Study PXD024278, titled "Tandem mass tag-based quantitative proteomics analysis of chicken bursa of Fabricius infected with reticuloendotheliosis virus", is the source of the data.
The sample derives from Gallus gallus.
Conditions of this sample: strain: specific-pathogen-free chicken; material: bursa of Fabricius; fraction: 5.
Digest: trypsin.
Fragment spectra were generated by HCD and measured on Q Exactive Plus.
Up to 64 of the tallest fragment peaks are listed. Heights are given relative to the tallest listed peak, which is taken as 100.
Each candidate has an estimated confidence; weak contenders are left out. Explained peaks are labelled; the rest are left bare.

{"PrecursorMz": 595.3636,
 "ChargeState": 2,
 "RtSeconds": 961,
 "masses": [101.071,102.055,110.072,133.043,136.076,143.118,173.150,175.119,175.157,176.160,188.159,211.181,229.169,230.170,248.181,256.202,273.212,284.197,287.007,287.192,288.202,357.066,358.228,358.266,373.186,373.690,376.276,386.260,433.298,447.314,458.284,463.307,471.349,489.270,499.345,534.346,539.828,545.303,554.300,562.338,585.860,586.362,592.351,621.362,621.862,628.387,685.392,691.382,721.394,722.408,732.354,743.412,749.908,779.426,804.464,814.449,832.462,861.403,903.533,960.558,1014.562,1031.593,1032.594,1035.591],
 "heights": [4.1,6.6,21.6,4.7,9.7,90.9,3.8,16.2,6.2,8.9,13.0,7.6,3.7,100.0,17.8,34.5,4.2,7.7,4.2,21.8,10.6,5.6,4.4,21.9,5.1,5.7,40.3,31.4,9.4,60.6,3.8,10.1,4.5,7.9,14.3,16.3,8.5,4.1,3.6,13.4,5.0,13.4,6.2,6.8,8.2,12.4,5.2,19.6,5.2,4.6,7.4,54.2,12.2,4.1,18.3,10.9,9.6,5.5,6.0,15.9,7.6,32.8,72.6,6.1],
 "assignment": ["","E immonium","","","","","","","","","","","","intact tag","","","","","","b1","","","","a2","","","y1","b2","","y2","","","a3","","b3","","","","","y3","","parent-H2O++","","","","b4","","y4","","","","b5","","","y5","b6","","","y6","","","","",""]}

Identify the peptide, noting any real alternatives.
(tmt)-GVIEN(deam)AK(tmt) - very high, 99%

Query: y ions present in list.
y1, y2, y3, y4, y5 and y6.

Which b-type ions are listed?
b1, b2, b3, b4, b5 and b6.

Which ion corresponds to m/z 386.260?
Assignment for m/z 386.260: b2, i.e. the first 2 residues (GV), charge 1+.

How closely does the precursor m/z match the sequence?
The error is +0.6 ppm, given a calculated m/z of 595.3633.